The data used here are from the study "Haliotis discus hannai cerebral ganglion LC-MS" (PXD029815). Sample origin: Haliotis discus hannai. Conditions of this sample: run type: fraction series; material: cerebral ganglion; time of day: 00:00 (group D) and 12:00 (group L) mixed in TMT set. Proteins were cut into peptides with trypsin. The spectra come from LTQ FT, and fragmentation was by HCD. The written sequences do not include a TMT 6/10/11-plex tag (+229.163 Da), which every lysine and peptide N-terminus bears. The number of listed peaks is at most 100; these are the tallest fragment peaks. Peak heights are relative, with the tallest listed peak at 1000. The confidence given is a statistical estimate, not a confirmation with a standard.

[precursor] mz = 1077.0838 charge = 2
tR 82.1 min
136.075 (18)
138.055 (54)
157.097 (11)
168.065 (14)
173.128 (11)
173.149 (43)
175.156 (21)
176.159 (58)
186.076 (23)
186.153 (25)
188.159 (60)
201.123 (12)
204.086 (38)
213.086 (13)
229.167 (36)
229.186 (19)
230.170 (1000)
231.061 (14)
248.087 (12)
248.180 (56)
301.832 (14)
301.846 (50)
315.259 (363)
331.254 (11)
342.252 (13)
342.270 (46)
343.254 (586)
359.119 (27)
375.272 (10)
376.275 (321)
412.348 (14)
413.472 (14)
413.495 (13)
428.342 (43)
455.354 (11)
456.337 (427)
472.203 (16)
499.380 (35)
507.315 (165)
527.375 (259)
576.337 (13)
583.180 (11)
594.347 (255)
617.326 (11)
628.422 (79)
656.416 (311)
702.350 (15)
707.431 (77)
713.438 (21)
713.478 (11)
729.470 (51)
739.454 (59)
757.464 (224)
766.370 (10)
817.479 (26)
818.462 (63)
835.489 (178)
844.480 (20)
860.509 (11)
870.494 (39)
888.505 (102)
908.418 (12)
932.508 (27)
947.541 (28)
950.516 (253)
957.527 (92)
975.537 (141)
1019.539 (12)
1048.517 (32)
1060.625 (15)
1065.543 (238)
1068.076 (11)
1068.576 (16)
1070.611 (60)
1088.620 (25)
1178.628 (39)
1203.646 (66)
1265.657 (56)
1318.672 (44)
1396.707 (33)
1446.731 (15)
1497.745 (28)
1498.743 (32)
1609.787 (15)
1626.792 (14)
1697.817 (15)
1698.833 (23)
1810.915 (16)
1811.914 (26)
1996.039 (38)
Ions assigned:
376.275  y1
507.315  y2
594.347  y3
707.431  y4
835.489  y5
950.516  y6
1065.543  y7
1178.628  y8
1265.657  y9
1396.707  y10
1497.745  y11
1626.792  y12
1697.817  y13
1810.915  y14
343.254  b1
456.337  b2
527.375  b3
656.416  b4
757.464  b5
888.505  b6
975.537  b7
1088.620  b8
1203.646  b9
1318.672  b10
1446.731  b11
576.337  y3-H2O
817.479  y5-H2O
818.462  y5-NH3
932.508  y6-H2O
1048.517  y7-NH3
739.454  b5-H2O
870.494  b6-H2O
957.527  b7-H2O
1070.611  b8-H2O
315.259  a1
428.342  a2
499.380  a3
628.422  a4
729.470  a5
860.509  a6
947.541  a7
1060.625  a8
1068.076  prec-H2O++
1068.576  prec-NH3++
173.128  int(SI-CO)
201.123  int(SI)
231.061  int(N[Deamidated]D)
359.119  int(N[Deamidated]DQ)
472.203  int(IN[Deamidated]DQ)
230.170  intact tag
1498.743  y11 isotope
1698.833  y13 isotope
1811.914  y14 isotope
First choice: ILAETMSIN[Deamidated]DQLSMK - confident, 99%
Modified residues: deamidation on N9; Chemical formula: C87[13C]8H163N19[15N]2O30S2; Share of listed intensity explained: 88%; Bonds covered: 14 of 14; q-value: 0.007; Measured neutral mass: 2152.153 Da; Stretches of unproven order: none